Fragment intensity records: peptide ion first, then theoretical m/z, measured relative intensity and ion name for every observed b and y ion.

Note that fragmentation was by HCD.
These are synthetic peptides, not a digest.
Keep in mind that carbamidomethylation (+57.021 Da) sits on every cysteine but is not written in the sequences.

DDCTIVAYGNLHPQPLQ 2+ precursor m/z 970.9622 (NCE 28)
(147.076, 21) y1
(231.061, 13) b2
(260.160, 5) y2
(357.213, 46) y3
(391.092, 27) b3
(485.272, 3) y4
(492.139, 42) b4
(582.325, 59) y5
(605.224, 34) b5
(704.292, 22) b6
(719.383, 21) y6
(775.329, 17) b7
(832.468, 9) y7
(938.392, 3) b8
(946.510, 15) y8
(1003.532, 88) y9
(1166.595, 82) y10
(1222.541, 3) b11
(1237.632, 100) y11
(1336.701, 71) y12
(1359.600, 4) b12
(1449.785, 7) y13
(1584.711, 2) b14

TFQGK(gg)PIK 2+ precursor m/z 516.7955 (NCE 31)
(147.113, 19) y1
(249.123, 33) b2
(260.197, 5) y2
(357.250, 67) y3
(377.182, 5) b3
(392.737, 6) y6(2+)
(434.203, 2) b4
(466.272, 12) y7(2+)
(599.388, 13) y4
(656.409, 89) y5
(676.341, 4) b5
(784.468, 100) y6
(886.478, 3) b7
(931.536, 8) y7

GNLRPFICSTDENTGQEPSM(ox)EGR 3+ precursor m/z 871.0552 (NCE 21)
(175.119, 1) y1
(232.140, 8) y2
(346.655, 17) y6(2+)
(361.183, 7) y3
(411.177, 3) y7(2+)
(441.257, 10) b4
(475.206, 4) y8(2+)
(479.750, 1) b8(2+)
(503.717, 6) y9(2+)
(508.218, 3) y4
(554.240, 11) y10(2+)
(595.250, 3) y5
(611.262, 6) y11(2+)
(631.303, 6) b11(2+)
(675.783, 3) y12(2+)
(685.378, 3) b6
(692.303, 100) y6
(695.825, 10) b12(2+)
(733.297, 1) y13(2+)
(752.846, 10) b13(2+)
(798.462, 14) b7
(803.370, 38) b14(2+)
(821.346, 37) y7
(827.336, 3) y15(2+)
(831.881, 10) b15(2+)
(895.910, 23) b16(2+)
(907.352, 4) y16(2+)
(949.404, 10) y8
(958.493, 6) b8
(960.431, 58) b17(2+)
(1006.426, 32) y9
(1045.525, 3) b9
(1052.474, 3) b19(2+)
(1085.954, 3) y19(2+)
(1107.474, 10) y10
(1125.991, 3) b20(2+)
(1146.572, 4) b10
(1190.513, 3) b21(2+)
(1221.516, 6) y11
(1261.599, 6) b11
(1350.559, 1) y12
(1390.642, 7) b12
(1465.586, 1) y13
(1504.685, 6) b13
(1605.733, 3) b14
(1662.754, 1) b15
(1919.855, 3) b17

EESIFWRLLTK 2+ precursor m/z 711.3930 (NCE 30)
(147.113, 22) y1
(248.160, 52) y2
(259.092, 25) b2
(346.124, 23) b3
(361.245, 9) y3
(459.209, 5) b4
(474.329, 7) y4
(474.732, 3) b7(2+)
(482.292, 10) y7(2+)
(531.274, 4) b8(2+)
(538.834, 9) y8(2+)
(582.350, 58) y9(2+)
(606.277, 3) b5
(630.430, 20) y5
(646.872, 20) y10(2+)
(816.509, 46) y6
(948.457, 10) b7
(963.577, 100) y7
(1061.542, 11) b8
(1076.661, 17) y8
(1163.693, 40) y9
(1174.625, 39) b9
(1275.673, 20) b10

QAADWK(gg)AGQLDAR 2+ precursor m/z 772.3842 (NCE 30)
(175.119, 6) y1
(200.103, 12) b2
(246.156, 57) y2
(271.140, 9) b3
(361.183, 12) y3
(386.167, 6) b4
(474.267, 11) y4
(486.765, 6) y8(2+)
(572.246, 4) b5
(579.804, 16) y9(2+)
(602.326, 7) y5
(637.318, 3) y10(2+)
(659.347, 59) y6
(672.836, 4) y11(2+)
(708.355, 3) y12(2+)
(730.384, 100) y7
(814.384, 3) b6
(885.421, 2) b7
(972.522, 47) y8
(1158.601, 23) y9
(1273.628, 16) y10
(1344.666, 13) y11

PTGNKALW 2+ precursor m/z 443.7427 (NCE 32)
(199.108, 31) b2
(205.097, 100) y1
(256.129, 6) b3
(285.156, 12) b6(2+)
(318.181, 18) y2
(341.698, 5) b7(2+)
(370.172, 19) b4
(498.267, 24) b5
(517.313, 17) y4
(569.304, 34) b6
(682.388, 27) b7
(688.378, 33) y6
(789.425, 48) y7

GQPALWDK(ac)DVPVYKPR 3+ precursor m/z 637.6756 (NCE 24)
(186.087, 15) b2
(380.229, 8) y6(2+)
(429.763, 4) y7(2+)
(467.261, 1) b5
(563.330, 2) y4
(572.330, 2) y9(2+)
(629.843, 3) y10(2+)
(722.883, 12) y11(2+)
(759.451, 10) y6
(779.425, 10) y12(2+)
(814.943, 6) y13(2+)
(858.520, 2) y7
(863.470, 100) y14(2+)
(1143.652, 1) y9

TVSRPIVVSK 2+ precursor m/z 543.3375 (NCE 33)
(147.113, 52) y1
(201.123, 24) b2
(234.145, 82) y2
(327.700, 6) b6(2+)
(333.213, 17) y3
(377.235, 9) b7(2+)
(426.769, 3) b8(2+)
(432.282, 7) y4
(443.279, 2) y8(2+)
(444.257, 12) b4
(492.814, 4) y9(2+)
(642.419, 5) y6
(654.393, 29) b6
(753.462, 100) b7
(852.530, 78) b8
(885.552, 21) y8
(939.562, 32) b9

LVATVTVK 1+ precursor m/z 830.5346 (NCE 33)
(147.113, 36) y1
(213.160, 63) b2
(246.181, 26) y2
(284.197, 33) b3
(347.229, 100) y3
(385.245, 83) b4
(446.297, 42) y4
(484.313, 17) b5
(547.345, 47) y5
(585.361, 22) b6
(618.382, 45) y6

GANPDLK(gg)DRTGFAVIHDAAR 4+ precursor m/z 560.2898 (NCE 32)
(129.066, 13) b2
(175.119, 7) y1
(243.109, 6) b3
(285.143, 21) y5(2+)
(317.193, 11) y3
(341.685, 9) y6(2+)
(391.219, 5) y7(2+)
(426.738, 2) y8(2+)
(432.220, 20) y4
(438.574, 3) y12(3+)
(476.916, 4) y13(3+)
(500.272, 17) y9(2+)
(528.783, 3) y10(2+)
(557.293, 3) b15(3+)
(557.629, 8) y14(3+)
(569.279, 34) y5
(595.324, 13) y15(3+)
(633.666, 16) y16(3+)
(641.322, 2) b17(3+)
(657.357, 6) y12(2+)
(666.017, 100) y17(3+)
(682.363, 21) y6
(704.031, 3) y18(3+)
(714.871, 13) y13(2+)
(781.432, 7) y7
(835.940, 10) y14(2+)
(852.469, 6) y8
(892.482, 15) y15(2+)
(949.995, 14) y16(2+)
(998.522, 5) y17(2+)

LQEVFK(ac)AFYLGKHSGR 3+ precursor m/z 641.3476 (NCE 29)
(175.119, 5) y1
(242.150, 78) b2
(319.172, 5) y3
(371.193, 18) b3
(456.231, 11) y4
(459.251, 3) y8(2+)
(532.785, 9) y9(2+)
(568.304, 21) y10(2+)
(617.329, 11) b5
(641.348, 79) y6
(653.357, 19) y11(2+)
(726.891, 45) y12(2+)
(754.432, 17) y7
(776.425, 23) y13(2+)
(840.946, 100) y14(2+)
(904.976, 3) y15(2+)
(917.495, 18) y8
(1064.564, 14) y9
(1135.601, 22) y10
(1305.706, 3) y11

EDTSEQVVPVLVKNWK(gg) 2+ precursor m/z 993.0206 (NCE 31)
(245.077, 3) b2
(261.156, 12) y1
(346.124, 5) b3
(433.157, 4) b4
(447.235, 12) y2
(562.199, 7) b5
(689.373, 35) y4
(690.258, 16) b6
(788.441, 13) y5
(789.326, 25) b7
(820.462, 2) y13(2+)
(888.395, 8) b8
(901.525, 13) y6
(1000.594, 3) y7
(1097.647, 100) y8
(1196.715, 23) y9
(1295.783, 7) y10
(1423.842, 3) y11